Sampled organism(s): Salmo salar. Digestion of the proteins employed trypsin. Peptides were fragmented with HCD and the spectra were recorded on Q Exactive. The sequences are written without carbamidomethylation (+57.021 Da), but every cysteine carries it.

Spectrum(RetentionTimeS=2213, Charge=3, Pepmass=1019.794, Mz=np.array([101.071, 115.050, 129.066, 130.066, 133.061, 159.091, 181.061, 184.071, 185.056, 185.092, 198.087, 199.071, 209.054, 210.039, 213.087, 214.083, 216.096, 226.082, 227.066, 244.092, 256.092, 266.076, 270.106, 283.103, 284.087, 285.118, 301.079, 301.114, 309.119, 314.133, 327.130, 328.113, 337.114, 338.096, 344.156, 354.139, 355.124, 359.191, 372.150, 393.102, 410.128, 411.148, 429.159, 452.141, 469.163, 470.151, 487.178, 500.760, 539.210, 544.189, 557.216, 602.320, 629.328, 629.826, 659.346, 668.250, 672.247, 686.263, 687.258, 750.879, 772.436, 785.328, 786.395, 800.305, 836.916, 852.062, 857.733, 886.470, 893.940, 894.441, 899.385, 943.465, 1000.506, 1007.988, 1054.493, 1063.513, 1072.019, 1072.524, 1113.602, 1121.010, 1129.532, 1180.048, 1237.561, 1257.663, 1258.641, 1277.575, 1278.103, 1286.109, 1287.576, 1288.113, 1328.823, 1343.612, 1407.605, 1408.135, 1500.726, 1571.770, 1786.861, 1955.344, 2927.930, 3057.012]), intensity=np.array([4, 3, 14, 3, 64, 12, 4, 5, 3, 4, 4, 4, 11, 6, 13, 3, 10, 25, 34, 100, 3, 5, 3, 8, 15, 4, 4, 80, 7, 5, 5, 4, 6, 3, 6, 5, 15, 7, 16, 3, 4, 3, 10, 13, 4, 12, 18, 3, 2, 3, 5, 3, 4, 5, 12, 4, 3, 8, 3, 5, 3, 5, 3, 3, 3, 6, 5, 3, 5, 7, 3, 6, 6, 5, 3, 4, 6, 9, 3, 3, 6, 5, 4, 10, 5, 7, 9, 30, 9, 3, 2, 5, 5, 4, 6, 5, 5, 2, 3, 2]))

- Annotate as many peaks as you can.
  359.191 is y3 | 602.320 is y5 | 659.346 is y6 | 772.436 is y7 | 886.470 is y8 | 1000.506 is y9 | 500.760 is y9++ | 1113.602 is y10 | 1257.663 is y12 | 629.328 is y12++ | 1500.726 is y14 | 750.879 is y14++ | 1571.770 is y15 | 786.395 is y15++ | 836.916 is y16++ | 1786.861 is y17 | 893.940 is y17++ | 943.465 is y18++ | 1007.988 is y19++ | 1072.019 is y20++ | 1129.532 is y21++ | 1180.048 is y22++ | 1237.561 is y23++ | 1286.109 is y24++ | 1343.612 is y25++ | 244.092 is b2 | 301.114 is b3 | 372.150 is b4 | 487.178 is b5 | 800.305 is b8 | 1063.513 is y20-NH3++ | 1121.010 is y21-NH3++ | 1277.575 is y24-NH3++ | 226.082 is b2-H2O | 227.066 is b2-NH3 | 283.103 is b3-H2O | 284.087 is b3-NH3 | 354.139 is b4-H2O | 355.124 is b4-NH3 | 469.163 is b5-H2O | 470.151 is b5-NH3 | 216.096 is a2 | 344.156 is a4 | 129.066 is int. GA | 185.092 is int. DP-CO | 213.087 is int. DP | 314.133 is int. PDT | 328.113 is int. DPD | 429.159 is int. DPDT | 557.216 is int. PDTDQ | 686.263 is int. PDTDQE | 101.071 is Imm-Q | 159.091 is Imm-W | 629.826 is y12++ iso1 | 894.441 is y17++ iso1 | 1072.524 is y20++ iso1

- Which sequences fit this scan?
  DQGADPDTDQEVNTAGWGSLNNLGSRPDK
Confidence: 99%

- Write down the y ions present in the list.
  y3, y5, y6, y7, y8, y9, y10, y12, y14, y15, y16, y17, y18, y19, y20, y21, y22, y23, y24 and y25.